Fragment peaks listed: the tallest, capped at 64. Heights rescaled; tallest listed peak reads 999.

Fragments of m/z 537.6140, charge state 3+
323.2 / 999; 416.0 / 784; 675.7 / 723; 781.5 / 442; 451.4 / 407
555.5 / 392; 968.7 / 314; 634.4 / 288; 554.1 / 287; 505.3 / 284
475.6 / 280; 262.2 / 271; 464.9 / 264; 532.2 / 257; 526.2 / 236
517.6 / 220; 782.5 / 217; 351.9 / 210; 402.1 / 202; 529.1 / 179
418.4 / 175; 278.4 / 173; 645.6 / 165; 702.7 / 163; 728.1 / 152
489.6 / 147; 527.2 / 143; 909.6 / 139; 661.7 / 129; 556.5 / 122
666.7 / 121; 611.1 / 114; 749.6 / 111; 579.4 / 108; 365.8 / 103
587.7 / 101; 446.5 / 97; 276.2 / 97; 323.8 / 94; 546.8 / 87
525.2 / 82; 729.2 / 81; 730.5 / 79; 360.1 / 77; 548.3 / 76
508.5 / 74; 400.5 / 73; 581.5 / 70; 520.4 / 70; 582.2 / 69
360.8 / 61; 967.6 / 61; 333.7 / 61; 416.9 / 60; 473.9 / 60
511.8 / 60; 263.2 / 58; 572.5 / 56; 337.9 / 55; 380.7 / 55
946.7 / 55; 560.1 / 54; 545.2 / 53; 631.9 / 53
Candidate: (tmtpro)-LHFQFEGGESR (99%)
PTMs: a TMTpro tag on the N-terminus; Intensity explained: 47%; Cleavages seen: 8 of 10; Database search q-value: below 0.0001; Measured neutral mass: 1609.820 Da; Residues whose order the peaks leave open: S10-R11
Annotation:
323.2 / 999 "n/a"; 416.0 / 784 "b(4)(2+)"; 675.7 / 723 "b(9)(2+)"; 781.5 / 442 "y(7)"; 451.4 / 407 "n/a"
555.5 / 392 "b(2)"; 968.7 / 314 "n/a"; 634.4 / 288 "y(6)"; 554.1 / 287 "b(6)(2+)"; 505.3 / 284 "y(5)"
475.6 / 280 "n/a"; 262.2 / 271 "y(2)"; 464.9 / 264 "n/a"; 532.2 / 257 "n/a"; 526.2 / 236 "n/a"
517.6 / 220 "n/a"; 782.5 / 217 "y(7) 13C"; 351.9 / 210 "b(3)(2+)"; 402.1 / 202 "n/a"; 529.1 / 179 "y(9)(2+)"
418.4 / 175 "b(1)"; 278.4 / 173 "b(2)(2+)"; 645.6 / 165 "n/a"; 702.7 / 163 "b(3)"; 728.1 / 152 "n/a"
489.6 / 147 "b(5)(2+)"; 527.2 / 143 "n/a"; 909.6 / 139 "y(8)"; 661.7 / 129 "n/a"; 556.5 / 122 "b(2) 13C"
666.7 / 121 "b(9)-H2O(2+)"; 611.1 / 114 "b(8)(2+)"; 749.6 / 111 "n/a"; 579.4 / 108 "n/a"; 365.8 / 103 "n/a"
587.7 / 101 "n/a"; 446.5 / 97 "y(8)-H2O(2+)"; 276.2 / 97 "n/a"; 323.8 / 94 "n/a"; 546.8 / 87 "n/a"
525.2 / 82 "n/a"; 729.2 / 81 "n/a"; 730.5 / 79 "n/a"; 360.1 / 77 "n/a"; 548.3 / 76 "n/a"
508.5 / 74 "n/a"; 400.5 / 73 "n/a"; 581.5 / 70 "n/a"; 520.4 / 70 "n/a"; 582.2 / 69 "n/a"
360.8 / 61 "n/a"; 967.6 / 61 "n/a"; 333.7 / 61 "n/a"; 416.9 / 60 "n/a"; 473.9 / 60 "n/a"
511.8 / 60 "n/a"; 263.2 / 58 "n/a"; 572.5 / 56 "n/a"; 337.9 / 55 "n/a"; 380.7 / 55 "n/a"
946.7 / 55 "n/a"; 560.1 / 54 "n/a"; 545.2 / 53 "n/a"; 631.9 / 53 "n/a"

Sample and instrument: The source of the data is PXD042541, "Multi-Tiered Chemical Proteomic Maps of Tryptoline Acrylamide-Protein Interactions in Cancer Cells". Species: Homo sapiens. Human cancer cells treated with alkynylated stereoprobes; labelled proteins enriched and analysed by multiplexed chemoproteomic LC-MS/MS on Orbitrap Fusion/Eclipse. Sample conditions: strain: Ramos; material: cells. The protein sample was treated with trypsin for digestion. Fragmentation by CID. Fragment m/z values are accurate only to about 0.5.